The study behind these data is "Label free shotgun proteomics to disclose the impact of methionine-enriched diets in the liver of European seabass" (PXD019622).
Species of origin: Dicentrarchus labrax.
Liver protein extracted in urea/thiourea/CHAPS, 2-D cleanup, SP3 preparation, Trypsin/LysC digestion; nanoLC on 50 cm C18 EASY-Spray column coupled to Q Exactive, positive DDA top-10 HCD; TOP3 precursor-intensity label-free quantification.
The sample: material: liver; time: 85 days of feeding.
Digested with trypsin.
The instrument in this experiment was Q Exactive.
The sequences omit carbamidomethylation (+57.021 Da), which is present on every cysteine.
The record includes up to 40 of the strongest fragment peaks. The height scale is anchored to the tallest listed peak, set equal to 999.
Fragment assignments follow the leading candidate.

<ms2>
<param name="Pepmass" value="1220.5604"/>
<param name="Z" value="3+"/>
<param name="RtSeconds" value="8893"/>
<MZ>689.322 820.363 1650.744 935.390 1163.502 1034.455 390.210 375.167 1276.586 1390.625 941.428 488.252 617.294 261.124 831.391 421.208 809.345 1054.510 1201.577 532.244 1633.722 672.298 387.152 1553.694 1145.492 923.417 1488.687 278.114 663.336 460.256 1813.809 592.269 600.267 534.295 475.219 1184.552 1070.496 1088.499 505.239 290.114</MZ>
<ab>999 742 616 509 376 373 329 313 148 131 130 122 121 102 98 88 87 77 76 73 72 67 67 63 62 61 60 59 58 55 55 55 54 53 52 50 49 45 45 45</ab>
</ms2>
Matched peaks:
ion	m/z
y3	390.210
y4	505.239
y5	592.269
y6	689.322
y7	820.363
y8	935.390
y9	1034.455
y10	1163.502
y11	1276.586
y12	1390.625
y13	1553.694
y14	1650.744
y15	1813.809
b4	421.208
b5	534.295
b6	663.336
b8	941.428
b9	1054.510
b10	1201.577
b13	1488.687
y6-17	672.298
y10-18	1145.492
y14-17	1633.722
b8-18	923.417
int(YP)	261.124
int(NY)	278.114
int(NYP)	375.167
int(PSDS)	387.152
int(TEML)	475.219
int(LNYP)	488.252
int(PYNLE)	617.294
Likeliest peptide: LGSYLEYDLFGTEMLNYPYNLEVDMPSDSQR 0.99
Modifications: none
Intensity explained: 92%
Cleavages seen: 20 of 30
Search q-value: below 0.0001
From protein: N-acetyltaurine hydrolase (A0A8C4HB12)